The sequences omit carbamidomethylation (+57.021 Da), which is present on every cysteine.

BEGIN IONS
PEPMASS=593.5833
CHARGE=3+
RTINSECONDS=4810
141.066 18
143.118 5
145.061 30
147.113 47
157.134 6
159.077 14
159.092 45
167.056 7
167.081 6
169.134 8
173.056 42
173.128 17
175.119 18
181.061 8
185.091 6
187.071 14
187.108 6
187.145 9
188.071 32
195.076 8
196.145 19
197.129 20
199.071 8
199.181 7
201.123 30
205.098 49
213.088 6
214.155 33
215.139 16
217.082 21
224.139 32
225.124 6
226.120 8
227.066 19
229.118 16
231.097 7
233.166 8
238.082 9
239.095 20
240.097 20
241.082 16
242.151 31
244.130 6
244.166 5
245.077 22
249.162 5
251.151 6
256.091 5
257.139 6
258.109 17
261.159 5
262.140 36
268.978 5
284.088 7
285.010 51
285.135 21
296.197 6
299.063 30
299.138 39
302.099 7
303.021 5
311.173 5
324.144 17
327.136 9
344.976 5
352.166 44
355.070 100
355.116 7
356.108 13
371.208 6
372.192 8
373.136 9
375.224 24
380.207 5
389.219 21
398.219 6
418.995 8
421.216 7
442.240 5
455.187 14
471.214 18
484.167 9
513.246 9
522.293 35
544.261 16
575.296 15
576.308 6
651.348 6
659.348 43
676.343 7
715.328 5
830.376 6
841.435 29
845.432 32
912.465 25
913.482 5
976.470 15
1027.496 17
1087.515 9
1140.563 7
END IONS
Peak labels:
147.113,y1
262.140,y2
375.224,y3
522.293,y4
659.348,y5
845.432,y6
976.470,y7
173.056,b2
302.099,b3
244.130,y2-H2O
544.261,y8-NH3 2+
284.088,b3-H2O
145.061,a2
373.136,int(DEQ)
398.219,int(HFL)
455.187,int(MWH)
471.214,int(WHF)
513.246,int(HFLD)
159.092,immonium W
Leading candidate: DGEEDEQMWHFLDK, probability 0.99
PTMs: none; Chemical formula: C77H107N19O28S; Precursor error: +1.5 ppm; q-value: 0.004; Taxon: Equus caballus; Neutral mass: 1777.728 Da

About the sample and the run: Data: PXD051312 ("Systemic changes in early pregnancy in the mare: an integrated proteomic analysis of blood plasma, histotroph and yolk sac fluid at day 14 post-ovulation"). The sample material stems from Equus caballus. The protease used was trypsin. MS2 fragmentation method: HCD.